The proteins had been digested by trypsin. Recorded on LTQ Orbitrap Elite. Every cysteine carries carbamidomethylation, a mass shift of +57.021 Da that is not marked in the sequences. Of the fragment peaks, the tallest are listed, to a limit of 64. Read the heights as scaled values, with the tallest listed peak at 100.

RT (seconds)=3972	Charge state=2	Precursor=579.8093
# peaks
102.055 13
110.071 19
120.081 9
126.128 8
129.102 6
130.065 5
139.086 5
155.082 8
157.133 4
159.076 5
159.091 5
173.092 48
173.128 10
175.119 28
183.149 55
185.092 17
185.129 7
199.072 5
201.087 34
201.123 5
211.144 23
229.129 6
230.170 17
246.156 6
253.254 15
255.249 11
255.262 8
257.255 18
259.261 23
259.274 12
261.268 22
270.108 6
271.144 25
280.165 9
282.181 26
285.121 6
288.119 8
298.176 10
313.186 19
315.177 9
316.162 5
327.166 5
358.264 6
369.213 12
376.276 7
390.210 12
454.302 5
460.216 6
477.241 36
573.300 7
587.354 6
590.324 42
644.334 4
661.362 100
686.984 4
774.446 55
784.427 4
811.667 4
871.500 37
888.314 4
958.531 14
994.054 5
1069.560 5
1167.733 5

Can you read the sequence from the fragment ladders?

Given a precursor m/z of 579.8093 and a charge of 2+, the neutral mass equals 1157.604 Da.

y ions: C-terminus first, starting mass water plus a proton (19.018):
y1 175.119: +156.101 = R
y2 246.156: +71.037 = A
y4 390.210: +144.054 = possibly G + S (order not shown)
y5 477.241: +87.031 = S
y6 590.324: +113.083 = L/I
y7 661.362: +71.038 = A
y8 774.446: +113.084 = L/I
y9 871.500: +97.054 = P
y10 958.531: +87.031 = S
From the final y ion to the whole peptide (MH+): 200.08 = possibly A + E (order not shown)

b series, N-terminal residue first, counted from a proton (1.007):
b2 201.087: +200.080 = possibly A + E (order not shown)
b3 288.119: +87.032 = S

Sequence with mass gaps: [gap 200.080]SPLALS[gap 144.054]AR. Mass does not tell L from I, so L stands for either.

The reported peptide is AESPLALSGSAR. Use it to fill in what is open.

The gap of 200.080 is AE, calculated 200.080.
The gap of 144.054 is GS, calculated 144.053.
The peptide's calculated mass is 1157.604 Da.

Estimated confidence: 99%
Peak identities: y7 at 661.362, y8 at 774.446, int PL-CO at 183.149, a2 at 173.092, y6 at 590.324, y9 at 871.500, y5 at 477.241, b2 at 201.087, y1 at 175.119, int PLA at 282.181, int PL at 211.144, int SP at 185.092, y10 at 958.531, immonium E at 102.055, int SPLA at 369.213, y4 at 390.210, int LS-CO at 173.128, int SPL at 298.176, int SPL-H2O at 280.165, y3-H2O at 315.177, b3 at 288.119, y6-NH3 at 573.300, int LA at 185.129, y5-NH3 at 460.216, y2 at 246.156, b3-H2O at 270.108, y2-NH3 at 229.129, y11-H2O at 1069.560, int LS at 201.123, y3-NH3 at 316.162, int SA at 159.076, int LA-CO at 157.133, y7-NH3 at 644.334